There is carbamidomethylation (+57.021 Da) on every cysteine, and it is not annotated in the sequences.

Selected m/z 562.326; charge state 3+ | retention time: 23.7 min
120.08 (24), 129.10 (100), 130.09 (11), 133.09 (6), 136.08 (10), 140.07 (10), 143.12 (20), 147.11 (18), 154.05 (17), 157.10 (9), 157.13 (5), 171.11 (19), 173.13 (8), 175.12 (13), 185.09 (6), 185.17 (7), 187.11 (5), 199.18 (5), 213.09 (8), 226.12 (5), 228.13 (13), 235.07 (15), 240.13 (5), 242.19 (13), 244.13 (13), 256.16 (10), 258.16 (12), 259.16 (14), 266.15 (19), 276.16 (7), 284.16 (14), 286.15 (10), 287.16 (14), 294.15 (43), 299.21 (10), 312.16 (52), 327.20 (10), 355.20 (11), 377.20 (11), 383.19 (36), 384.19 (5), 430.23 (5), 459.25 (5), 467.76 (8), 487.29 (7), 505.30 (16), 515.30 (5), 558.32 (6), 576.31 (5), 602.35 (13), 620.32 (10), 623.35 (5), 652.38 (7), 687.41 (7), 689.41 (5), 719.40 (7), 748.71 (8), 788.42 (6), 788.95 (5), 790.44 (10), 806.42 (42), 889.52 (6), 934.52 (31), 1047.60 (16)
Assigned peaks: y1 +K (147.11); y2 +E (276.16); y3 +T (377.20); y4 +K (505.30); y5 +D (620.32); y6 +V (719.40); y7 +S (806.42); y8 +K (934.52); y8^2+ (467.76); y9 +I (1047.60); y11^2+ +GV (602.35); y13^2+ +AV (687.41); b2 +[Gln->pyro-Glu]-QT (213.09); b3 +V (312.16); b4 +A (383.19); y1-18 (129.10); y1-17 (130.09); y4-18 (487.29); y7-18 (788.42); y8-17^2+ (459.25); y9-18^2+ (515.30); b3-18 (294.15); a2 (185.09); a3 (284.16); a4 (355.20); internal VA-28 (143.12); internal VG (157.10); internal VA (171.11); internal SV (187.11); internal AVG (228.13); internal IK (242.19); internal DK (244.13); internal VGV (256.16); internal VAVG (327.20); internal KSVD (430.23)
First choice: [Gln->pyro-Glu]-QTVAVGVIKSVDKTEK (prob. 90%)
Elemental formula: C74H129N19O25
Theoretical neutral mass: 1683.9407 Da
Intensity explained: 69%
Cleavages seen: 13 of 15
Protein match: Elongation factor 1-alpha (TEF1, P02994)
Measured neutral mass: 1683.956 Da
Order not fixed by the main ion series: Q1-T2, G6-V7

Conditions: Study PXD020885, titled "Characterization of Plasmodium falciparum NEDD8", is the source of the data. The sample analysed here came from Saccharomyces cerevisiae. The sample: strain: BY4741; material: anti-HA immunoprecipitate of cell lysate; genotype: rub1 deletion expressing HA-tagged yeast Rub1; treatment: anti-HA immunoprecipitation; medium: YPD; extract: in-gel tryptic digest. Protease for the digest: trypsin. The measurements used Q Exactive HF as the mass spectrometer and HCD for fragmentation.